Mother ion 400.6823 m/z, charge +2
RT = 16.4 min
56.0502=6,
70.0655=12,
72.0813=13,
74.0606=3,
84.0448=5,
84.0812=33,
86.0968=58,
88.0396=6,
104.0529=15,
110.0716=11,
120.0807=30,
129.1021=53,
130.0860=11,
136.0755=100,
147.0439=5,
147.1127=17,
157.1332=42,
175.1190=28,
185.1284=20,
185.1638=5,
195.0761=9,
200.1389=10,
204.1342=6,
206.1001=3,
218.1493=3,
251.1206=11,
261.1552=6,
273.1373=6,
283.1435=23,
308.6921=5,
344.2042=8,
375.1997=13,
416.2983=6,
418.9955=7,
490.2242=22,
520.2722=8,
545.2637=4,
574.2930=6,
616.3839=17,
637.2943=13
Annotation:
  84.08 Imm-K-NH3
  88.04 Imm-D
  120.08 Imm-F
  129.10 y1-H2O
  130.09 y1-NH3
  136.08 Imm-Y
  147.11 y1
  204.13 y2
  261.16 y3
  283.14 a2
  375.20 y4
  490.22 y5
  637.29 y6
Candidate: YFDNGGK 0.99
Modified residues: none | Elemental formula: C36H49N9O12 | Theoretical neutral mass: 799.3501 Da | Mass error: -0.0 ppm | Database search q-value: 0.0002 | Source protein: NADP-dependent oxidoreductase domain-containing protein (100116032, A0A7M7G397) | Residues: 88-94 | Species: Nasonia vitripennis | Measured neutral mass: 799.350 Da | Order not fixed by the main ion series: none

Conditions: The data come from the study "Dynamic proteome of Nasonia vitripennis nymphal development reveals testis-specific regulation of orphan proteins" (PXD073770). Sampled organism(s): Nasonia vitripennis. The proteins had been digested by trypsin. The peptides were measured on Q Exactive HF.